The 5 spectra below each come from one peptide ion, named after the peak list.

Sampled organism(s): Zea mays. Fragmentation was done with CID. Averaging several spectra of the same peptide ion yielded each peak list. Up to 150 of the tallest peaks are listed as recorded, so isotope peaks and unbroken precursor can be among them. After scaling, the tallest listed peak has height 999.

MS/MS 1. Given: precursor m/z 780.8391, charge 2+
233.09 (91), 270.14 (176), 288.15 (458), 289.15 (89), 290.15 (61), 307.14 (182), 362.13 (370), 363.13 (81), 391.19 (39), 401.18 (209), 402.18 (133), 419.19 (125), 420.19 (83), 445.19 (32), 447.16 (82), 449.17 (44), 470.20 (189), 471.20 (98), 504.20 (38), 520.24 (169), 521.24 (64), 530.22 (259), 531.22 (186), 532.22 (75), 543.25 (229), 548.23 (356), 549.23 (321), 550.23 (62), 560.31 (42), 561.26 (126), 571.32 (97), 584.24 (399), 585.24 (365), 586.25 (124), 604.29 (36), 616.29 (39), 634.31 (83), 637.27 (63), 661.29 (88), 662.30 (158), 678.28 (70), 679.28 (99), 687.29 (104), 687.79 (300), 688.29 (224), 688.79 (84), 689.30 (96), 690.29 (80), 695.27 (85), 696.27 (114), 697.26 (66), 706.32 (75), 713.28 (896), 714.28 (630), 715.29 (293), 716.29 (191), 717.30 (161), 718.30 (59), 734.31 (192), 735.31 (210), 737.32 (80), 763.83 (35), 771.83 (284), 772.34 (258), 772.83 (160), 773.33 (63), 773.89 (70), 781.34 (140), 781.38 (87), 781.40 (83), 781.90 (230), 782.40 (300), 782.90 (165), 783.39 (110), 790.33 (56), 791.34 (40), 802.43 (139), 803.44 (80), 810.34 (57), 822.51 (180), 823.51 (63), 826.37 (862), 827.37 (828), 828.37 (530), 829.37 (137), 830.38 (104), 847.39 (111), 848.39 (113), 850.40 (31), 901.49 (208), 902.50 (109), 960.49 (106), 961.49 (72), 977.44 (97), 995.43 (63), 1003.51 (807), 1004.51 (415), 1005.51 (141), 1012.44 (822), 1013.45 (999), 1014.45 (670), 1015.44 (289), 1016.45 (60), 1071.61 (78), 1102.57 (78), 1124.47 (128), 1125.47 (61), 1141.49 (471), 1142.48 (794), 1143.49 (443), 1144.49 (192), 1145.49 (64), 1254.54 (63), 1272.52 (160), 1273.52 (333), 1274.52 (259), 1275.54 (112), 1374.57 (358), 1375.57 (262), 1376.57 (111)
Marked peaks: internal TM = 233.09; b3-18 = 270.14; b3 = 288.15; b3 isotope = 289.15; y2 = 307.14; internal TME = 362.13; internal TME isotope = 363.13; a4 = 391.19; b4-18 = 401.18; b4 = 419.19; internal MEW = 447.16; y3 = 470.20; y3 isotope = 471.20; a5 = 520.24; a5 isotope = 521.24; b5-18 = 530.22; b5-18 isotope = 531.22; b5-18 2nd isotope = 532.22; b5 = 548.23; y9^2+ = 637.27; y10-17^2+ = 679.28; y10^2+ = 687.79; y10^2+ isotope = 688.29; y10^2+ 2nd isotope = 688.79; y10^2+ 3rd isotope = 689.30; y5-18 = 696.27; y5-17 = 697.26; a6 = 706.32; b6 = 734.31; y11^2+ = 737.32; prec-18^2+ = 771.83; prec-18^2+ isotope = 772.34; prec-18^2+ 2nd isotope = 772.83; prec-18^2+ 3rd isotope = 773.33; y6-17 = 810.34; b7 = 847.39; b7 isotope = 848.39; y7-18 = 995.43; y7 = 1013.45; y7 isotope = 1014.45; y7 2nd isotope = 1015.44; y7 3rd isotope = 1016.45; y8-18 = 1124.47; y8-18 isotope = 1125.47; y8 = 1142.48; y8 isotope = 1143.49; y8 2nd isotope = 1144.49; y8 3rd isotope = 1145.49; b10 = 1254.54; y9 = 1273.52; y9 isotope = 1274.52; y9 2nd isotope = 1275.54; y10 = 1374.57; y10 isotope = 1375.57; y10 2nd isotope = 1376.57
Peptide: SVTMEWLEN(deam)YC(cam)K
P(correct): 99%
Other contenders: n/a

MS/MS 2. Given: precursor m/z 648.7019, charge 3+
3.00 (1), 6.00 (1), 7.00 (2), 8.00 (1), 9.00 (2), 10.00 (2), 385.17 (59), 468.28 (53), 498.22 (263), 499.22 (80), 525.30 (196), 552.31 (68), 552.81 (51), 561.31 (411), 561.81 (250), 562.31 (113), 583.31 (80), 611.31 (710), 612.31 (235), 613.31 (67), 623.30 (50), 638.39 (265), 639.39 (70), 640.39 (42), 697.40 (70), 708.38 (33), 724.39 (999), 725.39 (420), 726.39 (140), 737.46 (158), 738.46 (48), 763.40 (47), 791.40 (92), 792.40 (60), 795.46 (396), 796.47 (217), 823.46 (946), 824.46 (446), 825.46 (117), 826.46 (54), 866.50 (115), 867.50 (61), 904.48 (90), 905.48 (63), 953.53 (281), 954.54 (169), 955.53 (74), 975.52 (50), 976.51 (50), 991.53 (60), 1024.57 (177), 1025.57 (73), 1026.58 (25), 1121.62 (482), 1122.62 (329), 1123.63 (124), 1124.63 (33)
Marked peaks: internal PASE = 385.17; y4 = 468.28; b4 = 498.22; b4 isotope = 499.22; y5 = 525.30; y11-18^2+ = 552.31; y11-18^2+ isotope = 552.81; y11^2+ = 561.31; y11^2+ isotope = 561.81; y11^2+ 2nd isotope = 562.31; a5 = 583.31; b5 = 611.31; b5 isotope = 612.31; b5 2nd isotope = 613.31; y6 = 638.39; y6 isotope = 639.39; y6 2nd isotope = 640.39; b6 = 724.39; b6 isotope = 725.39; b6 2nd isotope = 726.39; y7 = 737.46; y7 isotope = 738.46; a7 = 795.46; a7 isotope = 796.47; b7 = 823.46; b7 isotope = 824.46; b7 2nd isotope = 825.46; b7 3rd isotope = 826.46; y8 = 866.50; y8 isotope = 867.50; y9 = 953.53; y9 isotope = 954.54; y9 2nd isotope = 955.53; b9 = 991.53; y10 = 1024.57; y10 isotope = 1025.57; y10 2nd isotope = 1026.58; y11 = 1121.62; y11 isotope = 1122.62; y11 2nd isotope = 1123.63; y11 3rd isotope = 1124.63
Peptide: RDPEILVPASEVLGHLAK
P(correct): 99%
Other contenders: n/a

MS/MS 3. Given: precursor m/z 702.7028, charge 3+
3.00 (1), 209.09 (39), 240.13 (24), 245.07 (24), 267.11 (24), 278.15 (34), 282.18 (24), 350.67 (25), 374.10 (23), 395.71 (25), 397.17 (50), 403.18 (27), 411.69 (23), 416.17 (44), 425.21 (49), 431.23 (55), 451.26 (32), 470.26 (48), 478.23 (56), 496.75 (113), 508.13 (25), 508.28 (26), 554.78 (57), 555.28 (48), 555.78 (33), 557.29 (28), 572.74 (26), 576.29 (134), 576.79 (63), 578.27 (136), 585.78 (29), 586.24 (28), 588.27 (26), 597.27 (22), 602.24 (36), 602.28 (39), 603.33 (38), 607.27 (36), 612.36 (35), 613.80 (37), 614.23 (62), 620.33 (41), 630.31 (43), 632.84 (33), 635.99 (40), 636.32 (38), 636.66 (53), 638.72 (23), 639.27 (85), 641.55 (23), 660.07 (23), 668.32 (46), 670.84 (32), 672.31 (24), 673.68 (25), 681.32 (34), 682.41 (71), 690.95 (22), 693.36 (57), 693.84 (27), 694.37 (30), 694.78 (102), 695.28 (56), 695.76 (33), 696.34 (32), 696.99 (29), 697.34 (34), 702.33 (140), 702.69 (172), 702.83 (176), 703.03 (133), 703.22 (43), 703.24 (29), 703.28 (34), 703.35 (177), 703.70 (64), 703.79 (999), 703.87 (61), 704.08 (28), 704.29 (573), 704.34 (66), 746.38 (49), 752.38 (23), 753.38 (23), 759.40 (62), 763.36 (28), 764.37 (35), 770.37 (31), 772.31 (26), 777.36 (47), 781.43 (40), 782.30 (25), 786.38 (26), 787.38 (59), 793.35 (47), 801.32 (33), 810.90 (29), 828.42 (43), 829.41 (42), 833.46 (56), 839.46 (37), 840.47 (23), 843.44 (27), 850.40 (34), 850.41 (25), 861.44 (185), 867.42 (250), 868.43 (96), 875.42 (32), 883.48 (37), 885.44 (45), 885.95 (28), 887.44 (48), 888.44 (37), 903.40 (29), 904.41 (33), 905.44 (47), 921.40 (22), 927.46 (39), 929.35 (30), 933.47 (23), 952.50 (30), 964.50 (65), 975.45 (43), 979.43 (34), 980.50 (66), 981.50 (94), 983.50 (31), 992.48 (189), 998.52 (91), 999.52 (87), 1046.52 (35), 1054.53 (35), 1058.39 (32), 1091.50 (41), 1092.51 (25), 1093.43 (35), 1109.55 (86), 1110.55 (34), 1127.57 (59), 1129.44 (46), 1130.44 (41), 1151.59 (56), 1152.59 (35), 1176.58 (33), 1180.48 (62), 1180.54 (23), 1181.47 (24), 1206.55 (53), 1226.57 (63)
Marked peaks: b9-18^2+ = 425.21; b4 = 451.26; y4 = 470.26; b5 = 508.28; b11^2+ = 554.78; b11^2+ isotope = 555.28; b11^2+ 2nd isotope = 555.78; y11^2+ = 620.33; y18^3+ = 635.99; y18^3+ isotope = 636.32; y18^3+ 2nd isotope = 636.66; y19^3+ = 673.68; y6 = 682.41; prec^3+ = 702.69; prec^3+ isotope = 703.03; b8 = 753.38; y16^2+ = 828.42; b9-17 = 850.40; b9 = 867.42; b9 isotope = 868.43; y8 = 883.48; b17^2+ = 887.44; a10 = 952.50; b10 = 980.50; y9 = 998.52; y9 isotope = 999.52; y10-17 = 1109.55; y10-17 isotope = 1110.55; b12-17 = 1206.55
Peptide: SIHIGSGTNIQDNSLVHVSK
P(correct): 90%
Other contenders: n/a

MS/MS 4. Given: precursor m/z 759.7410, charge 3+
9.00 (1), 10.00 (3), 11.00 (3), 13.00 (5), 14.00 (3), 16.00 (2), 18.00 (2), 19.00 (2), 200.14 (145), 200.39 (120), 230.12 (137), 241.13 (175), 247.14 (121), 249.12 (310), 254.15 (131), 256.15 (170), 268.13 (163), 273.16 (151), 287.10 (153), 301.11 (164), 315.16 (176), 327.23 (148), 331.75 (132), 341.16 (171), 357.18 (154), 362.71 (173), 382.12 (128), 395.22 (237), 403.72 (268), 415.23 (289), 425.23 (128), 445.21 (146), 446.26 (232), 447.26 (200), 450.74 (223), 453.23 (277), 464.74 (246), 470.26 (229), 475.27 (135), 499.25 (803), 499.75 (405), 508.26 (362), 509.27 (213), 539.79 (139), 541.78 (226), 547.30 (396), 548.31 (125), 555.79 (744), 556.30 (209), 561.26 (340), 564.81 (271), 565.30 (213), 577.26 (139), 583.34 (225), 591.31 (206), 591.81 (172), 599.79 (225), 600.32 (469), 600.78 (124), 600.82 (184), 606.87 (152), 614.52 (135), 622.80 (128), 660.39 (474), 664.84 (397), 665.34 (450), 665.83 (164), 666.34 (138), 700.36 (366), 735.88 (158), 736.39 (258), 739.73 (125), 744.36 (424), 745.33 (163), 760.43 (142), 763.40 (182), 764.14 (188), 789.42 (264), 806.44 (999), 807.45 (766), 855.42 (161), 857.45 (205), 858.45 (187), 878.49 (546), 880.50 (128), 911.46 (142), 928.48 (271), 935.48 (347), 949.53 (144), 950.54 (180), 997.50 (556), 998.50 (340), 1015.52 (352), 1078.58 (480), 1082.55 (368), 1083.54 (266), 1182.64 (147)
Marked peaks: y7-18^2+ = 395.22; y4 = 446.26; b10^2+ = 464.74; y9^2+ = 475.27; b11-18^2+ = 499.25; b11-18^2+ isotope = 499.75; b11^2+ = 508.26; y10^2+ = 539.79; y5 = 547.30; y5 isotope = 548.31; b12-18^2+ = 555.79; b12-18^2+ isotope = 556.30; b12^2+ = 564.81; b12^2+ isotope = 565.30; b13-18^2+ = 591.31; b13-18^2+ isotope = 591.81; b13^2+ = 600.32; b13^2+ isotope = 600.82; y6 = 660.39; b14^2+ = 664.84; b14^2+ isotope = 665.34; b14^2+ 2nd isotope = 665.83; b14^2+ 3rd isotope = 666.34; b15^2+ = 700.36; b16^2+ = 735.88; b16^2+ isotope = 736.39; b8 = 744.36; b9 = 857.45; b9 isotope = 858.45; y8 = 878.49; b10-17 = 911.46; b10 = 928.48; y9 = 949.53; b11-18 = 997.50; b11-18 isotope = 998.50; b11 = 1015.52; y10 = 1078.58
Peptide: SDAGRGSLLASLAEAAFLTGLEK
P(correct): 99%
Other contenders: n/a

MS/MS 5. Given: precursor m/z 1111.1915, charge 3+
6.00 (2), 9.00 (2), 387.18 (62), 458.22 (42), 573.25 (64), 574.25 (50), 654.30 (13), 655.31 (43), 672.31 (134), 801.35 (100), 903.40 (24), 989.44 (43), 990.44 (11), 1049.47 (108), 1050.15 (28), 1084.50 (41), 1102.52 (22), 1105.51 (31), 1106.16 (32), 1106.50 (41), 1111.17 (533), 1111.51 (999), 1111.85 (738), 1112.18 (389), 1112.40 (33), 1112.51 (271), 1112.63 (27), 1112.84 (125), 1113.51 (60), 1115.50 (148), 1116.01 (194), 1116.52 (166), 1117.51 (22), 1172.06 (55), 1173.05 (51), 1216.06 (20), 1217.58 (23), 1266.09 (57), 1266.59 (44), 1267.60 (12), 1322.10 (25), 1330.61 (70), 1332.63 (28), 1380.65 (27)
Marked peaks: b4 = 387.18; b5 = 458.22; b6 = 573.25; b6 isotope = 574.25; b7-18 = 654.30; b7 = 672.31; b8 = 801.35; y15^2+ = 903.40; b10 = 989.44; b10 isotope = 990.44; b11-18 = 1084.50; b11 = 1102.52; prec-17^3+ = 1105.51; prec^3+ = 1111.17; prec^3+ isotope = 1111.51; prec^3+ 2nd isotope = 1111.85; prec^3+ 3rd isotope = 1112.18; y19^2+ = 1115.50; y19^2+ isotope = 1116.01; y19^2+ 2nd isotope = 1116.52; y20^2+ = 1172.06; y22^2+ = 1266.09; y22^2+ isotope = 1266.59; y23-17^2+ = 1322.10; y23^2+ = 1330.61
Peptide: SVAEADVETSLPQQAFEDVHVHTYTAEETK
P(correct): 90%
Other contenders: n/a